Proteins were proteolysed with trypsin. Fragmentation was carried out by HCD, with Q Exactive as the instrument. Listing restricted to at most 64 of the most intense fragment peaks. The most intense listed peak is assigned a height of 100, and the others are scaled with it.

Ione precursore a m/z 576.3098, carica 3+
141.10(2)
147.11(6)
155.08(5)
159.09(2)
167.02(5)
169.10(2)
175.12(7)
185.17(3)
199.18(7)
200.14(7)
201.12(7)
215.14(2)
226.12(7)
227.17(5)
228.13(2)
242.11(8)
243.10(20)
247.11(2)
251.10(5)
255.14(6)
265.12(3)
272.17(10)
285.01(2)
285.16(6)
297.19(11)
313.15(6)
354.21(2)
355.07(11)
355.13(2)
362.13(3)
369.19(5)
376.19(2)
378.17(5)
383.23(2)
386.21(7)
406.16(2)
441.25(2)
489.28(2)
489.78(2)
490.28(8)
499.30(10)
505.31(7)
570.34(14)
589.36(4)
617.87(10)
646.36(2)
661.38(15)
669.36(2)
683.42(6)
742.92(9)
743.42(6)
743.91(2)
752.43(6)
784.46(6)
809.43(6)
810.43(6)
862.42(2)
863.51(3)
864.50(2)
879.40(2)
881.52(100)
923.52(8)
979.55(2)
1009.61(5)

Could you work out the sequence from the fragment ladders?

For precursor m/z 576.3098 and charge 3+: neutral mass 1725.908 Da.

y ions, from the C-terminus, starting at water plus a proton (19.018):
y1 175.12: +156.10 = R
y2 272.17: +97.05 = P
y3 386.21: +114.04 = N
y4 499.30: +113.09 = L/I
y5 570.34: +71.04 = A
y6 683.42: +113.08 = L/I
y7 784.46: +101.04 = T
y8 881.52: +97.06 = P
y9 1009.61: +128.09 = K
Subtract the last y ion from the whole peptide (MH+): 717.30 = a gap that this step does not resolve

b-ion ladder, read starting at the N-terminus, from a single proton (1.007):
b2 243.10: +242.09 = a gap that fits N + Q (order open)
b3 406.16: +163.06 = Y

Between the cleavages of b 406.16 and y 1009.61, by the precursor mass: 312.15 = a gap that this step does not resolve

So far the sequence reads {242.09}Y{312.15}KPTLALNPR, with masses in place of the unread parts. Leu and Ile weigh the same, so both are written L.

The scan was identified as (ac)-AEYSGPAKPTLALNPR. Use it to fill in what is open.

The gap of 242.09 is (ac)-AE, calculated 242.090.
The gap of 312.15 is SGPA, calculated 312.143.
The peptide's calculated mass is 1725.905 Da.

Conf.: very strong
Labelled peaks: y_1 at 175.12, y_2 at 272.17, y_3 at 386.21, y_4 at 499.30, y_5 at 570.34, y_6 at 683.42, y_7 at 784.46, y_8 at 881.52, y_9 at 1009.61, y_9^2 at 505.31, y_11^2 at 589.36, y_12^2 at 617.87, y_13^2 at 661.38, y_14^2 at 742.92, b_2 at 243.10, b_3 at 406.16, y_2-NH3 at 255.14, y_3-NH3 at 369.19, y_8-H2O at 863.51, y_8-NH3 at 864.50, a_3 at 378.17, PA-CO internal at 141.10, GP internal at 155.08, PA internal at 169.10, AK internal at 200.14, TL internal at 215.14, GPA internal at 226.12, LN internal at 228.13, SGP internal at 242.11, YS internal at 251.10, PAK internal at 297.19, SGPA internal at 313.15, GPAK internal at 354.21, PTLA internal at 383.23